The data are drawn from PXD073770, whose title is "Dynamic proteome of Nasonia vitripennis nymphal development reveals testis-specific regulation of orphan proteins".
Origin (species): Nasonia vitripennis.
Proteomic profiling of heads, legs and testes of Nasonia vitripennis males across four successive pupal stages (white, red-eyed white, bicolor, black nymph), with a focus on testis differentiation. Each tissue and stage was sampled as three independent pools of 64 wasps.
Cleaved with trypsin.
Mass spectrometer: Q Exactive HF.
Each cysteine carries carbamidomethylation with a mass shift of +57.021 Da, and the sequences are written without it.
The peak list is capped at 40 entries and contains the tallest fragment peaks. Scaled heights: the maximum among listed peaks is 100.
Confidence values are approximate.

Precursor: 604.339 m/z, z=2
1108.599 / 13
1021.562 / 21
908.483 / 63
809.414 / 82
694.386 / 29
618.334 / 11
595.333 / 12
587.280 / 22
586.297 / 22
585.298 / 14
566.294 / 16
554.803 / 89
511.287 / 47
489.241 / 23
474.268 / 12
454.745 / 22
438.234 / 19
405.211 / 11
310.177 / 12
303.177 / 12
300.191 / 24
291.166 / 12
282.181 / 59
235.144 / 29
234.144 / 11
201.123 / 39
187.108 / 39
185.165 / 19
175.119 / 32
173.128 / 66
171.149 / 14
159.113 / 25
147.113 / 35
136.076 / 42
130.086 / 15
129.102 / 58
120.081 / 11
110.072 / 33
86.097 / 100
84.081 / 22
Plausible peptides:
#1 VSLVDKQFGSK - 0.99
Molecular formula: C54H90N14O17; Share of listed intensity explained: 76%; Backbone bonds with an ion: 10 of 10; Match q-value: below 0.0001; Order taken from the database: none
Assigned peaks: 84.081 imm. K-NH3 | 86.097 imm. L/I | 120.081 imm. F | 129.102 y1-H2O | 130.086 y1-NH3 | 147.113 y1 | 159.113 a2 | 173.128 int(SL-CO) | 187.108 b2 | 201.123 int(SL) | 234.144 y2 | 282.181 b3-H2O | 291.166 y3 | 300.191 b3 | 405.211 y7 2+ | 438.234 y4 | 454.745 y8 2+ | 511.287 y9 2+ | 554.803 y10 2+ | 566.294 y5 | 595.333 precursor-H2O 2+ | 694.386 y6 | 809.414 y7 | 908.483 y8 | 1021.562 y9 | 1108.599 y10